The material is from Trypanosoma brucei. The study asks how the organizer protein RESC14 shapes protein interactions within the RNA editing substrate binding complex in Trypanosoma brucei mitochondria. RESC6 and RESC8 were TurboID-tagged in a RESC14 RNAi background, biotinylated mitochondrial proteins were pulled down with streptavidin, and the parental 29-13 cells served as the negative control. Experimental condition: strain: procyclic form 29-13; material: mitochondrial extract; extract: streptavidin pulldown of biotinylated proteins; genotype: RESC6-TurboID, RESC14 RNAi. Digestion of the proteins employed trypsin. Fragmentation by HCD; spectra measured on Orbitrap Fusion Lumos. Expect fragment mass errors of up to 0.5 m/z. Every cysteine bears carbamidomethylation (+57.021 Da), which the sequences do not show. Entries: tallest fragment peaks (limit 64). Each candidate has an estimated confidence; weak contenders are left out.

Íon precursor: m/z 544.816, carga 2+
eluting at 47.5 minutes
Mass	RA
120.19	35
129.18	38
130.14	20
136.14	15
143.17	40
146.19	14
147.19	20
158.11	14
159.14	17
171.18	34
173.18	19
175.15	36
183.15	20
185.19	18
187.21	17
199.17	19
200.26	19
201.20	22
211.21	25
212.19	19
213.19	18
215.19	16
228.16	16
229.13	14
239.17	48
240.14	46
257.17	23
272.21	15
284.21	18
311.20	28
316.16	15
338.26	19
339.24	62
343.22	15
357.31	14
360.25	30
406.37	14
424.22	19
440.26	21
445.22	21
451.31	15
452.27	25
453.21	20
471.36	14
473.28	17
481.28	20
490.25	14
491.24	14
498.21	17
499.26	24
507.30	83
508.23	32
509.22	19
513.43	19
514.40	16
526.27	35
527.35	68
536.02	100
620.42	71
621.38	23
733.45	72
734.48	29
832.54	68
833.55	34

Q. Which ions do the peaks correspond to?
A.
y1: 175.15
y3: 360.25
y4: 507.30
y5: 620.42
y6: 733.45
y7: 832.54
b2: 257.17
y1-NH3: 158.11
y2-NH3: 272.21
y3-NH3: 343.22
y4-NH3: 490.25
b2-H2O: 239.17
b3-H2O: 338.26
b3-NH3: 339.24
b4-H2O: 451.31
b4-NH3: 452.27
parent-H2O^2: 536.02
imm F: 120.19
y4+i: 508.23
y5+i: 621.38
y6+i: 734.48
y7+i: 833.55

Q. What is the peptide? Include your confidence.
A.
* QQVLIFANR (prob. 0.99)

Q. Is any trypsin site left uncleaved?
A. Zero.

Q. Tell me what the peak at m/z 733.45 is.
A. Ion: y6. m/z: 733.45. Corresponds to the last 6 residues (LIFANR), charge 1+.